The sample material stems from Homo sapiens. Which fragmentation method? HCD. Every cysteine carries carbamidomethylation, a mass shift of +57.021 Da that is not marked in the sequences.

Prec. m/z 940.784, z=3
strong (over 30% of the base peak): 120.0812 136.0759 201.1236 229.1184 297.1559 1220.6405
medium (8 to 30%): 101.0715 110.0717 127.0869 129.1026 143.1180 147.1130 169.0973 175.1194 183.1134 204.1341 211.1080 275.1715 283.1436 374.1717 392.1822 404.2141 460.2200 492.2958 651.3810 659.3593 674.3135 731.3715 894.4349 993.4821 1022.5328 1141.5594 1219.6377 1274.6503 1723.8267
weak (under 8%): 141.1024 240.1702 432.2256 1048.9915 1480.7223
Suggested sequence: EVYFPAQYVDQTDLEKYNNVEAGK 0.99
Mods: none | Elemental formula: C127H186N30O43 | Explained intensity: 72% | Backbone bonds with an ion: 13 of 23 | Neutral mass: 2819.330 Da | Order not shown by the fragments: E1-V2, P5-Q7, Y8-V9, D10-Q11, T12-E15, N18-V20
Assignments:
imm Q: 101.0715
imm F: 120.0812
y1-18: 129.1026
imm Y: 136.0759
int. PA-28: 141.1024
y1: 147.1130
int. PA: 169.0973
a2: 201.1236
y2: 204.1341
b2-18: 211.1080
b2: 229.1184
y3: 275.1715
int. PAQ: 297.1559
b3-18: 374.1717
b3: 392.1822
y4: 404.2141
int. PAQY: 460.2200
int. PAQYVD: 674.3135
y7: 731.3715
y8: 894.4349
y17^2+: 993.4821
y9: 1022.5328
y18-17^2+: 1048.9915
y20^2+: 1141.5594
y13: 1480.7223
y15: 1723.8267